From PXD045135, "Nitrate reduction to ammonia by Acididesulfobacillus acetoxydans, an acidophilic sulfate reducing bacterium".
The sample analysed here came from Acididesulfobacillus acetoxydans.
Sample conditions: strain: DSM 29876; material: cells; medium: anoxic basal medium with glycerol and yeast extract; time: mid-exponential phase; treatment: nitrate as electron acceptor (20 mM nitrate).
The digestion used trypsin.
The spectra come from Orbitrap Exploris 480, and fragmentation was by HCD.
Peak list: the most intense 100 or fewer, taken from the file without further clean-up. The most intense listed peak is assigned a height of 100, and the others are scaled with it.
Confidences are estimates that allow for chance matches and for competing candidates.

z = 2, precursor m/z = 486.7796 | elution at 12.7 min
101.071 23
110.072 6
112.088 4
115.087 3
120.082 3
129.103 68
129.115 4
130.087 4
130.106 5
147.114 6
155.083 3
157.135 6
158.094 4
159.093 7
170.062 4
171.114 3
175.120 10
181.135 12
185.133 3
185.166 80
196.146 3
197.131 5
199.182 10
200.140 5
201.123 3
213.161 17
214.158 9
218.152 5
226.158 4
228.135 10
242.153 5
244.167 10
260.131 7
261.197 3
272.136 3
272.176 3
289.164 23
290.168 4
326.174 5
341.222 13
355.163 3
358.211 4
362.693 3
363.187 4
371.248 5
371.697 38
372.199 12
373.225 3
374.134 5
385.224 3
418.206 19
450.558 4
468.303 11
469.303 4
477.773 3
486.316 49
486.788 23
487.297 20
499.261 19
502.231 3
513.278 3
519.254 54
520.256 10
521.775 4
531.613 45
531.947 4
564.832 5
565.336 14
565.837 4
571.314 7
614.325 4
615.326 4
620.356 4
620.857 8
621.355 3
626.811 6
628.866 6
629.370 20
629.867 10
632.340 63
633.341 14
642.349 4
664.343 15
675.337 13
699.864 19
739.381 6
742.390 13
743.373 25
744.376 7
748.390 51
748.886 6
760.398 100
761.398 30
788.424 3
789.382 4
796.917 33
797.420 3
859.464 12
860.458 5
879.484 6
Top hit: LVQLTEGGR
Match probability: 0.99
Mods: none | Formula: C41H73N13O14 | Theoretical neutral mass: 971.5400 Da | Organism: Acididesulfobacillus acetoxydans | Residues the ladder does not order: none
Fragment assignments: 101.071 = imm. Q, 112.088 = imm. R-NH3, 129.115 = imm. R, 158.094 = y1-NH3+, 175.120 = y1+, 185.166 = a2+, 200.140 = int(VQ-CO), 213.161 = b2+, 214.158 = int(QL-CO), 228.135 = int(VQ), 242.153 = int(QL), 260.131 = y5++, 272.136 = y3-NH3+, 289.164 = y3+, 290.168 = y3+ isotope, 341.222 = b3+, 371.697 = y7-H2O++, 372.199 = y7-H2O++ isotope, 418.206 = y4+, 477.773 = p-H2O++, 502.231 = y5-NH3+, 519.254 = y5+, 520.256 = y5+ isotope, 614.325 = y6-H2O+, 632.340 = y6+, 633.341 = y6+ isotope, 742.390 = y7-H2O+, 743.373 = y7-NH3+, 744.376 = y7-NH3+ isotope, 760.398 = y7+, 761.398 = y7+ isotope, 859.464 = y8+